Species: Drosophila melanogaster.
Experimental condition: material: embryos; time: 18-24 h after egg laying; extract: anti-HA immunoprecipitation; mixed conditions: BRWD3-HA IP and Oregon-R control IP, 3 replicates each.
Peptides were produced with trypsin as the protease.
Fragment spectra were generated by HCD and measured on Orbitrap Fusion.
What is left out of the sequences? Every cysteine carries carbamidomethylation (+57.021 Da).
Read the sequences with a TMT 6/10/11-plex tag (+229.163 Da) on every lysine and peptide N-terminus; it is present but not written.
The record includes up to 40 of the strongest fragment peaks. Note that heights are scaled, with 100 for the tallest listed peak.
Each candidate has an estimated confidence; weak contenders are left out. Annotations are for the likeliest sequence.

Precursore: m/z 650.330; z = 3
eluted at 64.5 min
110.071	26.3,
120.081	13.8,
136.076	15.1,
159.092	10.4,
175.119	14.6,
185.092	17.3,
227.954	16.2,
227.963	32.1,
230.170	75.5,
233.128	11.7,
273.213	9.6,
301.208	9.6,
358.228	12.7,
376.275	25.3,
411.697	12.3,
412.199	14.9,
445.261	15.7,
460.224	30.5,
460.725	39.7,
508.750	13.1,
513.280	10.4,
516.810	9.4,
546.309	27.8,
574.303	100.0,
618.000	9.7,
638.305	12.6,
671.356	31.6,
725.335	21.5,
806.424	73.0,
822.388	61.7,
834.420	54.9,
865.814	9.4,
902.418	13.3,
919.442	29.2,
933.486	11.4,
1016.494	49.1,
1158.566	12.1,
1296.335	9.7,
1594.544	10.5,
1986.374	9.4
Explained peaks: b4 574.303 | intact tag 230.170 | a6 806.424 | y6 822.388 | b6 834.420 | y8 1016.494 | b5 671.356 | y7 2+ 460.224 | y7 919.442 | a4 546.309 | y5 725.335 | internal PS 185.092 | b3 445.261 | immonium Y 136.076 | y1 175.119 | y7-NH3 902.418 | y8 2+ 508.750 | b2 358.228 | y4 638.305 | y6 2+ 411.697 | b7 933.486 | immonium W 159.092 | a1 273.213 | b1 301.208
Likeliest peptide: AGSEPYVPPPSYWNR (0.99)
Modified residues: only the fixed ones | Chemical formula: C88[13C]4H130N21[15N]O25 | Monoisotopic mass: 1947.9682 Da | Explained intensity: 74% | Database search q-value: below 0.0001 | Measured neutral mass: 1947.968 Da | Residues whose order the peaks leave open: Y12-N14